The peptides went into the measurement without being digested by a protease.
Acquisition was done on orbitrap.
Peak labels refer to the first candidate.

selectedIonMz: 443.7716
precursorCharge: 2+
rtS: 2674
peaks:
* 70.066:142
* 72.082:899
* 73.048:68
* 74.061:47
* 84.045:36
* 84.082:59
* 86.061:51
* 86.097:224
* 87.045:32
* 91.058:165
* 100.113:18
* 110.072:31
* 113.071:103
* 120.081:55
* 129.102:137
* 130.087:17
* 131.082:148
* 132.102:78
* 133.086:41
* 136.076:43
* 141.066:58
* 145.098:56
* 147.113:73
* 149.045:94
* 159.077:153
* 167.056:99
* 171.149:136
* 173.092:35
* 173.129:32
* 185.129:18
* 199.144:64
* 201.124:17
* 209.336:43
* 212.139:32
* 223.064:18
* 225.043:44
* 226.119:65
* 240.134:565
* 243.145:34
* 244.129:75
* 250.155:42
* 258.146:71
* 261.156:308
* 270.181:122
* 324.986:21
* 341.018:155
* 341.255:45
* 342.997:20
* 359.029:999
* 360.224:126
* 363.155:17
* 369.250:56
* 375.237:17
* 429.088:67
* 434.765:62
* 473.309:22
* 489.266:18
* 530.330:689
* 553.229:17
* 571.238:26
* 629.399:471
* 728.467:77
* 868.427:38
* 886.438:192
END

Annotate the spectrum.
y1: 147.113
y2: 261.156
y3: 360.224
y4: 473.309
y5: 530.330
y6: 629.399
y7: 728.467
b2: 159.077
b3: 258.146
y1-18: 129.102
y1-17: 130.087
y2-18: 243.145
y2-17: 244.129
b2-18: 141.066
b3-18: 240.134
a2: 131.082
parent-18^2: 434.765
VV-28 internal: 171.149
TV-28 internal: 173.129
VV internal: 199.144
TV internal: 201.124
VGL internal: 270.181
VVGL internal: 369.250
imm. V: 72.082
imm. T: 74.061
imm. K-17: 84.082
imm. L/I: 86.097

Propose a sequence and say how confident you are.
* GTVVGLVNK (99%)

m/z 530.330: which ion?
It is y5 at m/z 530.330: the last 5 residues (GLVNK), charge 1+.

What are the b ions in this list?
b2 and b3.

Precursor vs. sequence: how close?
Computed m/z 443.7715, giving +0.3 ppm error.

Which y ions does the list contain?
y1, y2, y3, y4, y5, y6 and y7.